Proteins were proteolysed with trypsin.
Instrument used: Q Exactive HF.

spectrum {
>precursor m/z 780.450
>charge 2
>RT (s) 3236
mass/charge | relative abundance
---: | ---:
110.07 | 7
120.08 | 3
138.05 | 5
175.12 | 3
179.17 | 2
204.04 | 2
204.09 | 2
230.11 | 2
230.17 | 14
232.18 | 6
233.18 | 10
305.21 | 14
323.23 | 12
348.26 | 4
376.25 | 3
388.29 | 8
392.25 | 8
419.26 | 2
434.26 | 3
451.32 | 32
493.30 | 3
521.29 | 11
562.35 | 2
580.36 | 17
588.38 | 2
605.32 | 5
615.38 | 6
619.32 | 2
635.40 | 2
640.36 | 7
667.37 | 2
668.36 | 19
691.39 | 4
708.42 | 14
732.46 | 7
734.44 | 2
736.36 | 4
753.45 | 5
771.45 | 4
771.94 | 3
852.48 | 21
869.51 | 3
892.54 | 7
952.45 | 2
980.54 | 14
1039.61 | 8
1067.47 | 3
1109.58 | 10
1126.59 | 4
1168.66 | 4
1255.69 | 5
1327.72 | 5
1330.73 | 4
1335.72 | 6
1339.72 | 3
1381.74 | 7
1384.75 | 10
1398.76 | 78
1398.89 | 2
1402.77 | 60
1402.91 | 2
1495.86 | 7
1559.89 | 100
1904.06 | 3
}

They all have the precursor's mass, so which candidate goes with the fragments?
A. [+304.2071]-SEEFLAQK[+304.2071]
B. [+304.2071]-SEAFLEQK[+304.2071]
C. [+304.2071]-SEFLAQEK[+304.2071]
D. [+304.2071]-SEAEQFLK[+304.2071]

C; [+304.2071]-SEFLAQEK[+304.2071]. Count the b and y ions that match: 6 for A, 8 for B, 12 for C and 6 for D.

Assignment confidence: 0.99
Assigned peaks:
120.08 → Imm-F
305.21 → whole tag
392.25 → b1
451.32 → y1
493.30 → a2
521.29 → b2
562.35 → y2-H2O
580.36 → y2
640.36 → a3
668.36 → b3
691.39 → y3-NH3
708.42 → y3
771.45 → precursor-H2O(2+)
771.94 → precursor-NH3(2+)
852.48 → b5
892.54 → y5
980.54 → b6
1039.61 → y6
1109.58 → b7
1168.66 → y7
1559.89 → precursor